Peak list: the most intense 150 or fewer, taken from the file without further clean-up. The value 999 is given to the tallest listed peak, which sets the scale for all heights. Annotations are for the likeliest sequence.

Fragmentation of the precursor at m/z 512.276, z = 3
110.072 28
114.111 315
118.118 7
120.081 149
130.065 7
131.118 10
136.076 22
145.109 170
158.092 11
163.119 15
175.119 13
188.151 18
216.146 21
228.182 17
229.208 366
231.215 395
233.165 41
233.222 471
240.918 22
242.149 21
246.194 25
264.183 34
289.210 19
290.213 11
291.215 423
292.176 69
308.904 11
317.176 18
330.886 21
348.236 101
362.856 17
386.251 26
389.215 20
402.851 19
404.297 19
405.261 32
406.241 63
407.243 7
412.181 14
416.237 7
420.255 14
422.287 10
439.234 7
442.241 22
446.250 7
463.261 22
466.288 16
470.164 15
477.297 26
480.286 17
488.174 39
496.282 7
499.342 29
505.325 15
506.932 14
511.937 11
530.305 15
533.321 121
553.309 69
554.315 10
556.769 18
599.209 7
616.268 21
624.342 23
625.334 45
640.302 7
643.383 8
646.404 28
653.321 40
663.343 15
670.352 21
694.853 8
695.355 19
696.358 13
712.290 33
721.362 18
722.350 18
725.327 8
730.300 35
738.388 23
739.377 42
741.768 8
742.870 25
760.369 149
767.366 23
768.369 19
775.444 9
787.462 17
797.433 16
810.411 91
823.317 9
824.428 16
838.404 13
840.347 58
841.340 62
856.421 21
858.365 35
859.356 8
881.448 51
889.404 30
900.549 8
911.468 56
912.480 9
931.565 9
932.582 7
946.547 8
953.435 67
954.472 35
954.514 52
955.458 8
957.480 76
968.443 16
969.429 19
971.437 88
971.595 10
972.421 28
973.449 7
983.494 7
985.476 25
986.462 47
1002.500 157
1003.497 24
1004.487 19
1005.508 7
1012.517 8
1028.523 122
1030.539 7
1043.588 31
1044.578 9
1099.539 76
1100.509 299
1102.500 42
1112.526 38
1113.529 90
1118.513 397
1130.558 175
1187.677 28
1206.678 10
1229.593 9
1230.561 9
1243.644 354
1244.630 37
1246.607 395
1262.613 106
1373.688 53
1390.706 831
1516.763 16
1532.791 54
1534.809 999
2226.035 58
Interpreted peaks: precursor (1534.809), y1 (291.215), y9 (1243.644), reporter (114.111), y8 (1130.558), cleaved tag (145.109), y7 (1002.500), imm F (120.081), b3 (533.321), y8-NH3 (1113.529), y3 (553.309), b1 (292.176), y2 (406.241), b6 (911.468), a1 (264.183), b2 (405.261), y6 (889.404), b4 (646.404), y7-NH3 (985.476), y7 13C (1003.497), y5 (738.388), y4 (624.342), y2-NH3 (389.215), y8-H2O++ (556.769), y5-NH3 (721.362), b5 (797.433), a3 (505.325), y3 13C (554.315), y2 13C (407.243)
ID: [+144.1021]-FLQLENAFDK[+144.1021] plus a sodium ion in place of a proton (+21.982 Da), site not determined - probable, 90%
Source protein: DNA-directed RNA polymerase subunit beta (rpoB, Q5F5R5)
Organism: Neisseria gonorrhoeae

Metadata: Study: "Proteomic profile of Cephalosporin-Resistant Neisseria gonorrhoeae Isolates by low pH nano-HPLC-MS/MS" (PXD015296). Sample species: Neisseria gonorrhoeae. The study compares the whole-cell proteomes of three extended-spectrum cephalosporin-resistant Neisseria gonorrhoeae clinical isolates with the susceptible reference strain ATCC 49226 to explore resistance mechanisms. All four strains were labelled with iTRAQ 4plex, mixed, and fractionated by high-pH reversed-phase chromatography before low-pH nano-LC-MS/MS. Sample details: material: cells; medium: GC agar; time: 20 h growth; extract: whole-cell lysate, tryptic peptides; itraq channels: reference strain ATCC 49226 (114) and three cephalosporin-resistant clinical isolates (115, 116, 117). The proteins underwent trypsin digestion. Data acquired on Q Exactive.